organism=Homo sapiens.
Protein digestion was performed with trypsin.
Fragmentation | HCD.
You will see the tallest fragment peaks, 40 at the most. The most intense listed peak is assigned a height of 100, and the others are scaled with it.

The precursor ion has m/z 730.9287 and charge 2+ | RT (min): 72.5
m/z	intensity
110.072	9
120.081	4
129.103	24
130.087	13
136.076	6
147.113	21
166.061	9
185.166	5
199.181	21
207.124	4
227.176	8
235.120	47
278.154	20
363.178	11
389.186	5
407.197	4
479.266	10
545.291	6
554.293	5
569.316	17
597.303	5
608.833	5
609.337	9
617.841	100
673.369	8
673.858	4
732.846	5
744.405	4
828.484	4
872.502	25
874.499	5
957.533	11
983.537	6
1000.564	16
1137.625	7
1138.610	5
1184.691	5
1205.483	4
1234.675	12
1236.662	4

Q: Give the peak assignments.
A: 147.113 [y1]; 278.154 [y2]; 407.197 [y3]; 872.502 [y7]; 1000.564 [y8]; 1137.625 [y9]; 569.316 [y9^2]; 1234.675 [y10]; 617.841 [y10^2]; 227.176 [b2]; 129.103 [y1-18]; 130.087 [y1-17]; 389.186 [y3-18]; 983.537 [y8-17]; 608.833 [y10-18^2]; 199.181 [a2]; 207.124 [internal PH-28]; 235.120 [internal PH]; 363.178 [internal PHQ]; 110.072 [imm. H]

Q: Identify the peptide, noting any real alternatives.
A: {"LLPHQPRIVEMK": "almost certain"}

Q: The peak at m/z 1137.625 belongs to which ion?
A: Ion y9 is the peak at m/z 1137.625: the last 9 residues (HQPRIVEMK), charge 1+.

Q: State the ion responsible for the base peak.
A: m/z 617.841 = y10^2; the last 10 residues (PHQPRIVEMK), charge 2+.